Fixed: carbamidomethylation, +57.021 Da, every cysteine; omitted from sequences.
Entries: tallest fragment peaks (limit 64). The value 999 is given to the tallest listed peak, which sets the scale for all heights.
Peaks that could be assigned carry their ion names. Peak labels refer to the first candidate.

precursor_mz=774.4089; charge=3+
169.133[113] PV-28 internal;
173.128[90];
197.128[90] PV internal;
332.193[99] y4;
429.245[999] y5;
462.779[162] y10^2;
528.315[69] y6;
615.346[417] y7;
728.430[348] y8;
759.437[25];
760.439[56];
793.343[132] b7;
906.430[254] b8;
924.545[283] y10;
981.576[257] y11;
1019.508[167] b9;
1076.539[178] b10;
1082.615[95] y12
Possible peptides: {"KDSQGNYIIGYTGPVISVPAGGK": "99%"}
PTMs: none; Chemical formula: C104H165N27O33; Theoretical neutral mass: 2320.2063 Da; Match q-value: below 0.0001; Observed mass: 2320.205 Da

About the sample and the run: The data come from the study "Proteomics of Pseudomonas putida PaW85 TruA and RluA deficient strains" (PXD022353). Derived from Pseudomonas putida KT2440. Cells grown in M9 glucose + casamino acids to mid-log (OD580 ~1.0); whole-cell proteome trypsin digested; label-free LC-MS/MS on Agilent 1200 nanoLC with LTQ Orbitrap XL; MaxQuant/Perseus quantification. Conditions of this sample: strain: PaW85 (KT2440 isogenic); material: whole cells; genotype: rluA deletion; medium: M9 glucose + casamino acids; time: mid-log phase. Enzyme used for proteolysis: trypsin. Measurements were performed with LTQ Orbitrap XL as the instrument.